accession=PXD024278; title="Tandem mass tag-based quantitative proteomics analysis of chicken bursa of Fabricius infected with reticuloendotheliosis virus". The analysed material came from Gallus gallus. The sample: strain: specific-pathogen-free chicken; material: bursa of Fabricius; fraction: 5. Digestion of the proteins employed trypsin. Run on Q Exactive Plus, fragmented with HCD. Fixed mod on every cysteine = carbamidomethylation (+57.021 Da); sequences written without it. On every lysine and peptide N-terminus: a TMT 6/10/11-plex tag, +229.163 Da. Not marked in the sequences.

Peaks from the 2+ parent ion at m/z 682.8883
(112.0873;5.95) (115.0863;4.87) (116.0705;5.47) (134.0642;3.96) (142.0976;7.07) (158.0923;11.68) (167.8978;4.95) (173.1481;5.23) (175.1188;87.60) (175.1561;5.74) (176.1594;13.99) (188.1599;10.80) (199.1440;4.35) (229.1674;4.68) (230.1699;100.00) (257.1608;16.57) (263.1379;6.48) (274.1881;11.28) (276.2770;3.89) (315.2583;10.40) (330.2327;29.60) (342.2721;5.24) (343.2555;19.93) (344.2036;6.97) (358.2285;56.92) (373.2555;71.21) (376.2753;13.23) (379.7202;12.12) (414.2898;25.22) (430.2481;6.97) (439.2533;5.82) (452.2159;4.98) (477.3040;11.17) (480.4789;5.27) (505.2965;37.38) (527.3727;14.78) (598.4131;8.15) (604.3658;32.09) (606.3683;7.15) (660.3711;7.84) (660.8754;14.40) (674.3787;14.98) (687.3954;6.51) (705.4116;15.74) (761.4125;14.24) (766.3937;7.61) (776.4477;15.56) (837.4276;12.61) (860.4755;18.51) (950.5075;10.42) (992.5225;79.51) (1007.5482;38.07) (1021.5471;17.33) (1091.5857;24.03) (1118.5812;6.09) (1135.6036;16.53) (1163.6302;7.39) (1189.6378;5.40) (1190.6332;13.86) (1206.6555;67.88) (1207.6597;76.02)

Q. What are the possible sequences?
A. QFVTATDVVR
Certainty: very strong, 99%

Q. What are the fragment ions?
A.
cleaved tag	230.1699
y1	175.1188
b7	992.5225
y3	373.2555
b1	358.2285
y9	1007.5482
b2	505.2965
b3	604.3658
a1	330.2327
b8	1091.5857
y8	860.4755
y2-NH3	257.1608
b4	705.4116
b5	776.4477
precursor-NH3²⁺	674.3787
y7	761.4125
y1-NH3	158.0923
y2	274.1881
a2	477.3040
y6	660.3711
b4-H2O	687.3954
imm. R-NH3	112.0873
VV internal	199.1440

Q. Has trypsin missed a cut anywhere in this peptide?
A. No, none.